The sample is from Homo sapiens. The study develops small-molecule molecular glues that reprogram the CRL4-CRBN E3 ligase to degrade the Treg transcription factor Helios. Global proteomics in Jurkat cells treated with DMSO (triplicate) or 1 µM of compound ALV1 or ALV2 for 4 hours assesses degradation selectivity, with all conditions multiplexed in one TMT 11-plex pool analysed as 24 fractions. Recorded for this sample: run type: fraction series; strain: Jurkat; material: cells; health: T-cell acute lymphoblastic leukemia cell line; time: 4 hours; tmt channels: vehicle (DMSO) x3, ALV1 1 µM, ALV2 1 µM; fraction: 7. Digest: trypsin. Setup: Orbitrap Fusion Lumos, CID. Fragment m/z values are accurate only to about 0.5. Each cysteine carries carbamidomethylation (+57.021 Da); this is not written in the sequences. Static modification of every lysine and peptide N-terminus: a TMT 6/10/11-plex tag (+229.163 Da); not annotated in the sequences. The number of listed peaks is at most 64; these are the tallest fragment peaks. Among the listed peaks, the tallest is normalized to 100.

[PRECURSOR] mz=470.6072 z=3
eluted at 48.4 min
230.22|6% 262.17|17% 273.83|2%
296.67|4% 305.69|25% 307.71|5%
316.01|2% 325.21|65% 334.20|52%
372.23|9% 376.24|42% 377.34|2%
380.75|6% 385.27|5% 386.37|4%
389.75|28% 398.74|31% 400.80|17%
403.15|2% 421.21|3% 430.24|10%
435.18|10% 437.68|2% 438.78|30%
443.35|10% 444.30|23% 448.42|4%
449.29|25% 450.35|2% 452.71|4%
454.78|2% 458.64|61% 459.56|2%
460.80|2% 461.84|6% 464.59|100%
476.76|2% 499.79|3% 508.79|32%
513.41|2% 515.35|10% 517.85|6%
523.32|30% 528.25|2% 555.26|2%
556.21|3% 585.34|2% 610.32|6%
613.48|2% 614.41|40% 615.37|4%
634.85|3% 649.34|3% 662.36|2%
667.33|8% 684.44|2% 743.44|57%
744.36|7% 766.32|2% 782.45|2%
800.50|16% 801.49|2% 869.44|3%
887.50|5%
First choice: LTAVEGSM(ox)K, probability 99%
PTMs: oxidation on M8 | Formula: C55[13C]8H110N12[15N]2O19S | Theoretical neutral mass: 1408.8001 Da | Bonds covered: 6 of 8 | From protein: Enhancer of mRNA-decapping protein 4 (EDC4, Q6P2E9) | Position in protein: 1074-1082 | Measured neutral mass: 1408.800 Da | Order not fixed by the main ion series: L1-A3
Interpreted peaks:
230.22|6% [none] 262.17|17% [y(2)++] 273.83|2% [none]
296.67|4% [none] 305.69|25% [y(3)++] 307.71|5% [b(4)++]
316.01|2% [none] 325.21|65% [none] 334.20|52% [y(4)++]
372.23|9% [b(5)++] 376.24|42% [y(1)+] 377.34|2% [y(1)+ isotope]
380.75|6% [none] 385.27|5% [none] 386.37|4% [none]
389.75|28% [y(5)-H2O++] 398.74|31% [y(5)++] 400.80|17% [b(6)++]
403.15|2% [none] 421.21|3% [none] 430.24|10% [none]
435.18|10% [b(7)-H2O++] 437.68|2% [none] 438.78|30% [none]
443.35|10% [none] 444.30|23% [b(2)+ or b(7)++] 448.42|4% [y(6)++]
449.29|25% [none] 450.35|2% [none] 452.71|4% [none]
454.78|2% [none] 458.64|61% [none] 459.56|2% [none]
460.80|2% [none] 461.84|6% [none] 464.59|100% [p-H2O+++]
476.76|2% [none] 499.79|3% [none] 508.79|32% [b(8)-H2O++]
513.41|2% [none] 515.35|10% [b(3)+] 517.85|6% [b(8)++]
523.32|30% [y(2)+] 528.25|2% [none] 555.26|2% [none]
556.21|3% [none] 585.34|2% [none] 610.32|6% [y(3)+]
613.48|2% [none] 614.41|40% [b(4)+] 615.37|4% [b(4)+ isotope]
634.85|3% [none] 649.34|3% [y(4)-H2O+] 662.36|2% [none]
667.33|8% [y(4)+] 684.44|2% [none] 743.44|57% [b(5)+]
744.36|7% [b(5)+ isotope] 766.32|2% [none] 782.45|2% [none]
800.50|16% [b(6)+] 801.49|2% [b(6)+ isotope] 869.44|3% [none]
887.50|5% [b(7)+]